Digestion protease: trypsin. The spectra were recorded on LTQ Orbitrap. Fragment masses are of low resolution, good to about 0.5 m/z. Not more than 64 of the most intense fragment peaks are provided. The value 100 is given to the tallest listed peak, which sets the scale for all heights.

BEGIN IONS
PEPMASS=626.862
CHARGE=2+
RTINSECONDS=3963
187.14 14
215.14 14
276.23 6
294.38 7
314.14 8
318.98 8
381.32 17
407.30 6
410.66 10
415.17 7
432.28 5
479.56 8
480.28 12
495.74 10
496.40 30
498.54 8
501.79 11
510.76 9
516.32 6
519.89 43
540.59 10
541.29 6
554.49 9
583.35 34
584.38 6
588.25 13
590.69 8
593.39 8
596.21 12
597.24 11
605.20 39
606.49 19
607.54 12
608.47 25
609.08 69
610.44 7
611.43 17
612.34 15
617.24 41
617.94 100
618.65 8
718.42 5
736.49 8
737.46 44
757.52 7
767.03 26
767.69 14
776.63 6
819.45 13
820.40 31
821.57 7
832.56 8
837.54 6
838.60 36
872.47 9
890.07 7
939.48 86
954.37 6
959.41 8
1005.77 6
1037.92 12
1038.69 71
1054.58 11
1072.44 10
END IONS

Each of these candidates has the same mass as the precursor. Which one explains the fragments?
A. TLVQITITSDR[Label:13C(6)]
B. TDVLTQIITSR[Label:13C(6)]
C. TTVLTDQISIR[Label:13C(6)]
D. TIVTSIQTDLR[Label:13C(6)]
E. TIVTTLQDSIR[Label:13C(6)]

Selected: E, TIVTTLQDSIR[Label:13C(6)]. Compare the matched b and y ions: 7 for A, 1 for B, 9 for C, 11 for D and 16 for E.

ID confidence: 99%
Peak annotations: 617.94: prec-H2O++; 939.48: y8; 1038.69: y9; 737.46: y6; 519.89: y9++; 838.60: y7; 496.40: y4; 381.32: y3; 611.43: b6-H2O; 187.14: a2; 215.14: b2; 1054.58: b10-H2O; 1072.44: b10; 872.47: b8; 314.14: b3; 498.54: b5-H2O; 959.41: b9; 294.38: y2; 415.17: b4; 757.52: b7; 276.23: y2-H2O; 516.32: b5